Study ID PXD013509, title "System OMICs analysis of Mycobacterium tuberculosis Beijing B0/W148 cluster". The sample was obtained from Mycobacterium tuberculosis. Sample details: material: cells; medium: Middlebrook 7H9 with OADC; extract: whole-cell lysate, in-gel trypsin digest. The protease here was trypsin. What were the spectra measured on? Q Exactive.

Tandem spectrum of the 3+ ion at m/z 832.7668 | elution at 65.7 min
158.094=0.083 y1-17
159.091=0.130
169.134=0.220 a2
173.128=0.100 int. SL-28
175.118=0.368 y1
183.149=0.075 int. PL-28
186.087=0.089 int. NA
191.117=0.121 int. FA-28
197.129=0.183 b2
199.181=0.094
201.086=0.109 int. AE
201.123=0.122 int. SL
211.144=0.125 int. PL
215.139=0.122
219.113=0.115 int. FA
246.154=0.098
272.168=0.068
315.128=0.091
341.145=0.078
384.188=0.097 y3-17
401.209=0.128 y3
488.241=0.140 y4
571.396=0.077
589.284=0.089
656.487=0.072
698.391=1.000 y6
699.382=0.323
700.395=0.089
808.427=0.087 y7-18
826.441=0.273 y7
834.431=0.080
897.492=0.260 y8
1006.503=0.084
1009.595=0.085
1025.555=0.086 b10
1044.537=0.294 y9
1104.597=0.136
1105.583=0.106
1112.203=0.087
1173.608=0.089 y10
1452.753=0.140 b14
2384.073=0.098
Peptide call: VPVFTGHSLSINAEFAQPLSPER
ID confidence: high
Mods: none
Calculated monoisotopic mass: 2495.2809 Da
Error: -0.9 ppm
Backbone bonds with an ion: 10 of 22
From protein: Aspartate-semialdehyde dehydrogenase (asd, P9WNX5)
Observed mass: 2495.279 Da
Stretches of unproven order: V1-P2, V3-S10, I11-A13, P18-L19, P21-E22